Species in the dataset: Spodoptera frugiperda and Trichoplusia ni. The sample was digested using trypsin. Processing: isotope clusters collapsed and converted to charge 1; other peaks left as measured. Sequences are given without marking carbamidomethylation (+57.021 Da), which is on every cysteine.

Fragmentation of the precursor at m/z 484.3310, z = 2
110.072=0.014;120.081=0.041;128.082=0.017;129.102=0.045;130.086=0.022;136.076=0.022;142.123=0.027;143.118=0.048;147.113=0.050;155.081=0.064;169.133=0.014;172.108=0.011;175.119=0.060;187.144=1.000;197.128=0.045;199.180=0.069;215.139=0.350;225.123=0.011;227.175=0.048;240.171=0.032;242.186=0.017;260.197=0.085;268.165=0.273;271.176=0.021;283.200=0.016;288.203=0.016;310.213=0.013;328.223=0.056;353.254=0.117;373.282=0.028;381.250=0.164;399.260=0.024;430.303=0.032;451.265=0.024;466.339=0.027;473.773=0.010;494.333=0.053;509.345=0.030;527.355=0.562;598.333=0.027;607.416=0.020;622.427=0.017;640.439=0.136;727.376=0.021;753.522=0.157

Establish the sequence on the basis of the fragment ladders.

The neutral mass of the precursor (m/z 484.3310, 2+) is 966.647 Da.

y fragments, read from the C-terminus, starting with one water and one proton (19.018):
y1 147.113: +128.095 = K
y2 260.197: +113.084 = L/I
y3 373.282: +113.085 = L/I
y4 430.303: +57.021 = G
y5 527.355: +97.052 = P
y6 640.439: +113.084 = L/I
y7 753.522: +113.083 = L/I
Mass difference, last y ion to MH+: 214.13 = possibly L/I + T

b series, reading in from the N-terminus, initial value a proton (1.007):
b2 215.139: +214.132 = possibly L/I + T
b3 328.223: +113.084 = L/I

Result: {214.132}LLPGLLK, incomplete where a mass is shown. I and L are not distinguished.

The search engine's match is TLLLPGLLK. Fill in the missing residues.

214.132 Da is TL, whose residues add up to 214.132.
Total: 966.648 Da calculated, 966.647 Da from the precursor.

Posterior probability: 0.99
Peak assignments:
| m/z | ion |
|---|---|
| 129.102 | y1-H2O |
| 130.086 | y1-NH3 |
| 147.113 | y1 |
| 155.081 | int(PG) |
| 187.144 | a2 |
| 197.128 | b2-H2O |
| 199.180 | int(LL-CO) |
| 215.139 | b2 |
| 227.175 | int(LL) |
| 242.186 | y2-H2O |
| 260.197 | y2 |
| 268.165 | int(LPG) |
| 310.213 | b3-H2O |
| 328.223 | b3 |
| 373.282 | y3 |
| 381.250 | int(LLPG) |
| 430.303 | y4 |
| 527.355 | y5 |
| 640.439 | y6 |
| 753.522 | y7 |